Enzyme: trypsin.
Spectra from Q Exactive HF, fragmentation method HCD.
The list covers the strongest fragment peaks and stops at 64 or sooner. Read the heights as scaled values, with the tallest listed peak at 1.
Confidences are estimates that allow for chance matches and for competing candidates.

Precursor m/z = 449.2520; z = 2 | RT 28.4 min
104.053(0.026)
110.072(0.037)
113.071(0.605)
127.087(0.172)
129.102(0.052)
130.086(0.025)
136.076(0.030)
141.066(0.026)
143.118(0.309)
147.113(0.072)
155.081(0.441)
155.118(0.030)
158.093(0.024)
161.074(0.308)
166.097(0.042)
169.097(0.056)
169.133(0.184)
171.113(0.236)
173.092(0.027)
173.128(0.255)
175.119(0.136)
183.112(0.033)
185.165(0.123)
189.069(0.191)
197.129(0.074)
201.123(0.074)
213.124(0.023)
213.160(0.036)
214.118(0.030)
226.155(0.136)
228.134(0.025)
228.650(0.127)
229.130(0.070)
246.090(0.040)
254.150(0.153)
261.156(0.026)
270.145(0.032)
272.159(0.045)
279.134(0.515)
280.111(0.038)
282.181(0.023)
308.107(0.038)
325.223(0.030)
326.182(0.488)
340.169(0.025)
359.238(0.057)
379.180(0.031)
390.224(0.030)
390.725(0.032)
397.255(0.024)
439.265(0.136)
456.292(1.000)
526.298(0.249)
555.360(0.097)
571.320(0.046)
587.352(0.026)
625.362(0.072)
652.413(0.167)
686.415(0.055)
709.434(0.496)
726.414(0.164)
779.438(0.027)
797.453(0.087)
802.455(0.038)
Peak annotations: 175.119: y1 +R, 359.238: y3 +AI, 456.292: y4 +P, 228.650: y4(2+), 555.360: y5 +V, 652.413: y6 +P, 709.434: y7 +G, 189.069: b2 +GM, 246.090: b3 +G, 158.093: y1-17, 439.265: y4-17, 161.074: a2, 254.150: internal GPV, 282.181: internal PAI, 104.053: imm(M)
Candidate peptides:
1. GMGPVPAIR, probability 0.99
Explained intensity: 36%
Backbone bonds with an ion: 6 of 8
Precursor neutral mass: 896.489 Da
Specificity: one end was not made by the enzyme
Order taken from the database: G1-M2, A7-I8